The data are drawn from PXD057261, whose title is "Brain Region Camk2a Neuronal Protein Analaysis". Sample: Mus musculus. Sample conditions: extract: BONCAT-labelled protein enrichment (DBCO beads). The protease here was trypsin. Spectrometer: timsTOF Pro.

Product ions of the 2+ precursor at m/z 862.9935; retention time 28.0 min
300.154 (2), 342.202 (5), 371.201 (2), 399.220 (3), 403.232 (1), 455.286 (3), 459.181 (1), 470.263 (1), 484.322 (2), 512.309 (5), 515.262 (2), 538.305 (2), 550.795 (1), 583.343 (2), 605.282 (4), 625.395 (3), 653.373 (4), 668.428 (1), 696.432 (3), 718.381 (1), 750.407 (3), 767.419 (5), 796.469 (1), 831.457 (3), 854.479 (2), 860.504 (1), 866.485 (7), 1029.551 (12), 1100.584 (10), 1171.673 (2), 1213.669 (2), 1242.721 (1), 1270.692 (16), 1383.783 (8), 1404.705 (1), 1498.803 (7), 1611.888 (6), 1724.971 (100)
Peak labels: b3+ = 342.202, y3+ = 403.232, b4+ = 455.286, b5+ = 512.309, y9++ = 550.795, b6+ = 625.395, y5+ = 653.373, b7+ = 696.432, y6+ = 767.419, precursor-NH3++ = 854.479, y7+ = 866.485, y8+ = 1029.551, y9+ = 1100.584, y10+ = 1213.669, y11+ = 1270.692, y12+ = 1383.783, y13+ = 1498.803, y14+ = 1611.888, precursor+ = 1724.971
Likeliest peptide: ILDIGLAYVNHLVER
Match confidence: 0.99
PTMs: none | Molecular formula: C79H129N21O22 | Calculated mass: 1723.9621 Da | Explained intensity: 85% | Protein: Vacuolar protein sorting-associated protein 41 homolog (Vps41, Q5KU39) | Taxon: Mus musculus | Order taken from the database: H11-L12, V13-R15